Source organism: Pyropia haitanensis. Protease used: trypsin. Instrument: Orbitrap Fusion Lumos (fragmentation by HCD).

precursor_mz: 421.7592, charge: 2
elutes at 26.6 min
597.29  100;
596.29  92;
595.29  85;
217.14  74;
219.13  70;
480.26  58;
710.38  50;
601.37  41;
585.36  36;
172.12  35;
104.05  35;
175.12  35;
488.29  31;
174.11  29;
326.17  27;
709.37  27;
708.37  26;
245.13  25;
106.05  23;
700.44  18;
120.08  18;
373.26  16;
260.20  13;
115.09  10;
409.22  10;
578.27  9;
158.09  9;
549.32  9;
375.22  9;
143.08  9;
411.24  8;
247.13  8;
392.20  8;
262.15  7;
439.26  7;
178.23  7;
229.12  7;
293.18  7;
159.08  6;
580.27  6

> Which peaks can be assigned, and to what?
175.12 y1, 373.26 y3, 488.29 y4, 601.37 y5, 700.44 y6, 143.08 b2, 158.09 y1-NH3, 115.09 a2

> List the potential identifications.
AAVLN[Deamidated]VVR
ID confidence: 0.99

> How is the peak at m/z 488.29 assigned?
What appears at m/z 488.29 is y4, namely the last 4 residues (NVVR), charge 1+.

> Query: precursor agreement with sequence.
Theory gives m/z 421.7584; the error is then +2.0 ppm.

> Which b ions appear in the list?
b2.

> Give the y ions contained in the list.
y1, y3, y4, y5 and y6.